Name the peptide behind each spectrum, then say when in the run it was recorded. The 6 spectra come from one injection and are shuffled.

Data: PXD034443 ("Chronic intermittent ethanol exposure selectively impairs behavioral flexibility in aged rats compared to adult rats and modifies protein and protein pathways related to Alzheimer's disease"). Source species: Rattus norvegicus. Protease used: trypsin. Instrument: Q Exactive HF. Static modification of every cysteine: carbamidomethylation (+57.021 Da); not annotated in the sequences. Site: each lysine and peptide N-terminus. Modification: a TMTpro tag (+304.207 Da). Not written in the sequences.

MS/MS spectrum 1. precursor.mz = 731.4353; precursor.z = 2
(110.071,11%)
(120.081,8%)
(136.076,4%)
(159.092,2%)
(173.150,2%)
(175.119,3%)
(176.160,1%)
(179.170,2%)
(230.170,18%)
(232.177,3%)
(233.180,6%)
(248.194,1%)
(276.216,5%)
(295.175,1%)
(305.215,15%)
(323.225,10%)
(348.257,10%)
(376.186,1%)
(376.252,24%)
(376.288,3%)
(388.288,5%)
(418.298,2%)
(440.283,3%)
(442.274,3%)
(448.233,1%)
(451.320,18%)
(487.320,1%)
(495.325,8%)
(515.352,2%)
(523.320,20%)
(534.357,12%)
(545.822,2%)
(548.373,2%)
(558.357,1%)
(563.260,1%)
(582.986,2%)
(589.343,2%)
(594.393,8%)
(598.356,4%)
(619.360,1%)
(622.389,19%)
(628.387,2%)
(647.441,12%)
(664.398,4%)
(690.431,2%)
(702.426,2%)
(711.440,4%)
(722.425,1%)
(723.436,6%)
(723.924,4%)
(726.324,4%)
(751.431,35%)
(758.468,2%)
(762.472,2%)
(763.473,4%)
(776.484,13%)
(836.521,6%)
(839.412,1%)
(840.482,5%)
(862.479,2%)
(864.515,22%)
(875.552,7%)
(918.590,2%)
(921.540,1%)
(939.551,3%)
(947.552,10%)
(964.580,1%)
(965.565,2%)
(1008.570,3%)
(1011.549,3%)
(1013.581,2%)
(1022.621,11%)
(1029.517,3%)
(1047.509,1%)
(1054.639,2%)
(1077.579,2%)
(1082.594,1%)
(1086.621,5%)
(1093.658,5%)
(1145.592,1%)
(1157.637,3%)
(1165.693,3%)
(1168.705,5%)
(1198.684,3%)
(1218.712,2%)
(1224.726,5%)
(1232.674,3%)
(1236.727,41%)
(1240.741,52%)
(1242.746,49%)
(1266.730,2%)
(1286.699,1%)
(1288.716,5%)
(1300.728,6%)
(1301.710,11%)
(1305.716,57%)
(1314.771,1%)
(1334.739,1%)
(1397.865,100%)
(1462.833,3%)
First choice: AFVELM(ox)K
Conf.: confident, 99%
Annotation:
120.081,imm. F
305.215,whole tag
348.257,a1
376.186,int. FVE
376.252,b1
451.320,y1
495.325,a2
523.320,b2
534.357,y2-CH4SO
594.393,a3
598.356,y2
622.389,b3
647.441,y3-CH4SO
711.440,y3
722.425,parent-H2O++
723.436,a4
751.431,b4
776.484,y4-CH4SO
836.521,a5
840.482,y4
864.515,b5
875.552,y5-CH4SO
921.540,y5-H2O
939.551,y5
947.552,b6-CH4SO
1011.549,b6
1022.621,y6-CH4SO
1086.621,y6
Eluted at 69.8 min

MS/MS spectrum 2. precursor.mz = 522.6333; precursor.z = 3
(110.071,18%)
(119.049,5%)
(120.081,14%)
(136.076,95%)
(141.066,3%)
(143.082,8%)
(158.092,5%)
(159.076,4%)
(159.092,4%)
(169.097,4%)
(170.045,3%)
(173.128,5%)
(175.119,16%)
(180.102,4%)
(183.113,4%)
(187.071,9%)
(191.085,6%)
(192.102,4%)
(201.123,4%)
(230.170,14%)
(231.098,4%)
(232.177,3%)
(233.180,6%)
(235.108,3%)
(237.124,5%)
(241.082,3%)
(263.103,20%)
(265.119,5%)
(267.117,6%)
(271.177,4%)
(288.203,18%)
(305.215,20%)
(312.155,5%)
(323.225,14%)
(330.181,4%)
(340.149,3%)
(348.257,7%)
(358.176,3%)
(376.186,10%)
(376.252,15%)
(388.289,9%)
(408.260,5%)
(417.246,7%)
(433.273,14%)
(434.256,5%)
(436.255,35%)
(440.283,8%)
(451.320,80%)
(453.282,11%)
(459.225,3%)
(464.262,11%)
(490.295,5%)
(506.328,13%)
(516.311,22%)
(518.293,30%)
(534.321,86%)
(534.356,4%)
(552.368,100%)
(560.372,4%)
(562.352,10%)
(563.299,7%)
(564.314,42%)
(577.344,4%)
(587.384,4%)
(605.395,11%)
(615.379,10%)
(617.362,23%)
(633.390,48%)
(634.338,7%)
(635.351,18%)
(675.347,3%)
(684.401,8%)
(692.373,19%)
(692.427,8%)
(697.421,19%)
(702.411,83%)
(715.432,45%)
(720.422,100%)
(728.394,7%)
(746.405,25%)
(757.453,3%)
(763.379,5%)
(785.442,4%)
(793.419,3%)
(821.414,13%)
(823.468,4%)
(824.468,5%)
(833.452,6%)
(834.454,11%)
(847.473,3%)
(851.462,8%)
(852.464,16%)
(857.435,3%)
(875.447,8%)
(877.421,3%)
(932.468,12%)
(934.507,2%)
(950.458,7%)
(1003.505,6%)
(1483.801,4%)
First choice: AGTVSMYTK
Conf.: confident, 99%
Annotation:
136.076,imm. Y
141.066,int. GT-H2O
159.076,int. GT
173.128,int. TV-CO
183.113,int. TV-H2O
201.123,int. TV
237.124,int. YT-CO
265.119,int. YT
305.215,whole tag
348.257,a1
376.252,b1
433.273,b2
451.320,y1
506.328,a3
516.311,b3-H2O
534.321,b3
534.356,y2-H2O
552.368,y2
605.395,a4
615.379,b4-H2O
633.390,b4
692.427,a5
697.421,y3-H2O
702.411,b5-H2O
715.432,y3
720.422,b5
823.468,a6
833.452,b6-H2O
851.462,b6
Eluted at 54.3 min

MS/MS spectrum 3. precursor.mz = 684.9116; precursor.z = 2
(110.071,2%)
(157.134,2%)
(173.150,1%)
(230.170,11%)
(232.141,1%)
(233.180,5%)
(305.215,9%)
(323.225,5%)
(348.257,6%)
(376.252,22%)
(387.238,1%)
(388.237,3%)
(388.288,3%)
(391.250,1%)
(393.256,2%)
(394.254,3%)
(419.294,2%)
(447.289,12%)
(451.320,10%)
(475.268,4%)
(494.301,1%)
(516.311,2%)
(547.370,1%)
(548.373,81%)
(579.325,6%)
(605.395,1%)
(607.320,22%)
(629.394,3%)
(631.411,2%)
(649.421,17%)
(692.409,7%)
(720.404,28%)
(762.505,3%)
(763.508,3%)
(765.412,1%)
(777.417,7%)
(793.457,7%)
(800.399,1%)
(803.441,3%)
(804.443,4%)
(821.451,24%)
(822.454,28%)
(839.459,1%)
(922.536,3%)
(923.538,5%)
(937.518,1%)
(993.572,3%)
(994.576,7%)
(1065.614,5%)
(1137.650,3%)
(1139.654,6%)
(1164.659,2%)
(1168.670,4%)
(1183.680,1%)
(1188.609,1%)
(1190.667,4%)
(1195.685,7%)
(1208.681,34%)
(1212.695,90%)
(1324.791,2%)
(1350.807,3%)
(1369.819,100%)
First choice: AACLTPK
Conf.: confident, 99%
Annotation:
305.215,whole tag
348.257,a1
376.252,b1
419.294,a2
447.289,b2
451.320,y1
548.373,y2
579.325,a3
607.320,b3
631.411,y3-H2O
649.421,y3
692.409,a4
720.404,b4
762.505,y4
793.457,a5
803.441,b5-H2O
821.451,b5
922.536,y5
993.572,y6
Eluted at 48.4 min

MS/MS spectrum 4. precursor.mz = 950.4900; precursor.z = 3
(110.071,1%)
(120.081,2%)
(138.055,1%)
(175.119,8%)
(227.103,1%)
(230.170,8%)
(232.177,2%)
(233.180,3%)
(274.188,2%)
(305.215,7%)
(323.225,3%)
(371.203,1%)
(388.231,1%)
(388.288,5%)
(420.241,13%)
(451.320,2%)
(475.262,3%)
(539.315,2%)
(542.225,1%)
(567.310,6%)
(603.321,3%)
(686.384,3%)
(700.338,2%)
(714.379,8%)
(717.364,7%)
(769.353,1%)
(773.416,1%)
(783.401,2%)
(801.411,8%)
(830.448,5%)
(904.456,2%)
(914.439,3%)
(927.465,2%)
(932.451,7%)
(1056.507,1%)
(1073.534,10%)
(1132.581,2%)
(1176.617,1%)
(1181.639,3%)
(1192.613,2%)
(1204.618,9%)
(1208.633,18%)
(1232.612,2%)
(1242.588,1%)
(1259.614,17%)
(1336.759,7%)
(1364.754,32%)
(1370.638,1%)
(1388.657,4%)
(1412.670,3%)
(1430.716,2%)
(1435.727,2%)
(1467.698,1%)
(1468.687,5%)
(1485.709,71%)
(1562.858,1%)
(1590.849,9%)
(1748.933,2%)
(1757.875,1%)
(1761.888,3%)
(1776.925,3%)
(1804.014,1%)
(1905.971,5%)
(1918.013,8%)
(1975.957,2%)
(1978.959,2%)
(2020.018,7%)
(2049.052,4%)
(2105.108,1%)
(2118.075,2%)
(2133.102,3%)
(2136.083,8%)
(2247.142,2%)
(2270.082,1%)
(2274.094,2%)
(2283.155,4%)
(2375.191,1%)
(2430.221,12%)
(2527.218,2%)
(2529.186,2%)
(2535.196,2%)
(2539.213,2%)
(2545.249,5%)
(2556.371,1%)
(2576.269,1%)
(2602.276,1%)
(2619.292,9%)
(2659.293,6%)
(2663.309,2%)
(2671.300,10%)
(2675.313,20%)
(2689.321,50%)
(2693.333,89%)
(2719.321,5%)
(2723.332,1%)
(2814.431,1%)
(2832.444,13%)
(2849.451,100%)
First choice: DFFSMKPEWENLNQSNVR
Conf.: confident, 99%
Annotation:
120.081,imm. F
175.119,y1
227.103,int. PE
274.188,y2
305.215,whole tag
371.203,y3-NH3
388.231,y3
420.241,b1
475.262,y4
539.315,a2
542.225,int. PEWE
567.310,b2
603.321,y5
686.384,a3
700.338,y6-NH3
714.379,b3
717.364,y6
769.353,int. PEWENL
773.416,a4
783.401,b4-H2O
801.411,b4
830.448,y7
904.456,a5
914.439,b5-H2O
927.465,y8-NH3
932.451,b5
1056.507,y9-NH3
1073.534,y9
1242.588,y10-NH3
1259.614,y10
1336.759,a6
1364.754,b6
1370.638,y11-H2O
1388.657,y11
1467.698,y12-H2O
1468.687,y12-NH3
1485.709,y12
1562.858,a8
1590.849,b8
1748.933,a9
1776.925,b9
1905.971,b10
1918.013,y13
2020.018,b11
2049.052,y14
2105.108,a12
2118.075,y15-H2O
2133.102,b12
2136.083,y15
2247.142,b13
2283.155,y16
2375.191,b14
2430.221,y17
2576.269,b16
2849.451,parent
Eluted at 82.0 min

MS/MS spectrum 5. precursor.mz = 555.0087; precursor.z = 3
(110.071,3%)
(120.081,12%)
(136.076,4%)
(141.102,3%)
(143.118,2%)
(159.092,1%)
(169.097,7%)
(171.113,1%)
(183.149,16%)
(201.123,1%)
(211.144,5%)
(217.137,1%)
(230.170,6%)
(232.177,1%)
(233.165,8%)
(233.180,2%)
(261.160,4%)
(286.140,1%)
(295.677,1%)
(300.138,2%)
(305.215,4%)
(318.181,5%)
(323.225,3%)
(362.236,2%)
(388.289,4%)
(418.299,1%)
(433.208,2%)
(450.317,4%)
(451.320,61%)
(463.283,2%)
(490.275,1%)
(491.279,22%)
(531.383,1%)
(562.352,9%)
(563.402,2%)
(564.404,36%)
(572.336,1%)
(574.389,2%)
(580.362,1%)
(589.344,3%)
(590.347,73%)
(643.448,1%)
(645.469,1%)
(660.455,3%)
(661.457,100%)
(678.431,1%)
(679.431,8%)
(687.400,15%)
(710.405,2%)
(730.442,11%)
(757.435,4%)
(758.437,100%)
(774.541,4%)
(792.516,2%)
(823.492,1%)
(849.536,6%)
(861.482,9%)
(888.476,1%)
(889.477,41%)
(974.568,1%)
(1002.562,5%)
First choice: GEVPAMLPLK
Conf.: confident, 99%
Annotation:
141.102,int. PA-CO
169.097,int. PA
183.149,int. LP-CO
211.144,int. LP
300.138,int. PAM
305.215,whole tag
362.236,b1
451.320,y1
463.283,a2
491.279,b2
562.352,a3
564.404,y2
572.336,b3-H2O
590.347,b3
643.448,y3-H2O
661.457,y3
687.400,b4
730.442,a5
758.437,b5
774.541,y4
861.482,a6
889.477,b6
974.568,a7
1002.562,b7
Eluted at 81.7 min

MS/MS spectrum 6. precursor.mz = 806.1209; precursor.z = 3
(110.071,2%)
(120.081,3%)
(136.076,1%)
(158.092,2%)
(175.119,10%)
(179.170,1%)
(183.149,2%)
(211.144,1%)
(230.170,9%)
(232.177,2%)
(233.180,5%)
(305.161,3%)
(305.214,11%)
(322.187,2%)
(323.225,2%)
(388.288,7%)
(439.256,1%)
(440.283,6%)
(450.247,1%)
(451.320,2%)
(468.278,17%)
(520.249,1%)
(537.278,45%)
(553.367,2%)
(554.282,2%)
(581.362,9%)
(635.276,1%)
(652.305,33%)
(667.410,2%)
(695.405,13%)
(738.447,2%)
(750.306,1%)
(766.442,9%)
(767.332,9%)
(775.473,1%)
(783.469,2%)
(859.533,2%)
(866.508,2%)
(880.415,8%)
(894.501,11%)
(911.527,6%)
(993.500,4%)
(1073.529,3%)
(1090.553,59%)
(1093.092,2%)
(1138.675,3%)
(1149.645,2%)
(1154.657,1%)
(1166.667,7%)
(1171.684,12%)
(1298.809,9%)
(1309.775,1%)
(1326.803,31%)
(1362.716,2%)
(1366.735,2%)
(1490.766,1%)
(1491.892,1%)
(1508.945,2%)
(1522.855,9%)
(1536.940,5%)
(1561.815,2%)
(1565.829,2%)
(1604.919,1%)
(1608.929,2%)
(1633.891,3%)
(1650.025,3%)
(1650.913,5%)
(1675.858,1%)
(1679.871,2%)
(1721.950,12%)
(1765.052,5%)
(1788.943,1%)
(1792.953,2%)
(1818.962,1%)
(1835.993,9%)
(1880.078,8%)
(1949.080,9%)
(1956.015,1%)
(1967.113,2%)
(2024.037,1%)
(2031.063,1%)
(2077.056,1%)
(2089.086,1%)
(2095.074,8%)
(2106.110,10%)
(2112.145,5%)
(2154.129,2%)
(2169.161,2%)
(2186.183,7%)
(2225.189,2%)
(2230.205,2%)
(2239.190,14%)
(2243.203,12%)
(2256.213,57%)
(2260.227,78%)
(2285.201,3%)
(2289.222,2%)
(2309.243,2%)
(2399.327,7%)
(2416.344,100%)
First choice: YLNAQKPLLDDSQFR
Conf.: confident, 99%
Annotation:
120.081,imm. F
136.076,imm. Y
158.092,y1-NH3
175.119,y1
183.149,int. PL-CO
211.144,int. PL
305.161,y2-NH3
305.214,whole tag
322.187,y2
439.256,int. PLLD
440.283,a1
450.247,y3
468.278,b1
520.249,y4-NH3
537.278,y4
553.367,a2
554.282,int. PLLDD
581.362,b2
635.276,y5-NH3
652.305,y5
667.410,a3
695.405,b3
738.447,a4
750.306,y6-NH3
766.442,b4
767.332,y6
866.508,a5
880.415,y7
894.501,b5
993.500,y8
1073.529,y9-NH3
1090.553,y9
1298.809,a6
1309.775,b6-NH3
1326.803,b6
1508.945,a8
1522.855,y10
1536.940,b8
1633.891,y11-NH3
1650.025,b9
1650.913,y11
1721.950,y12
1765.052,b10
1818.962,y13-NH3
1835.993,y13
1880.078,b11
1949.080,y14
1967.113,b12
2416.344,parent
Eluted at 70.9 min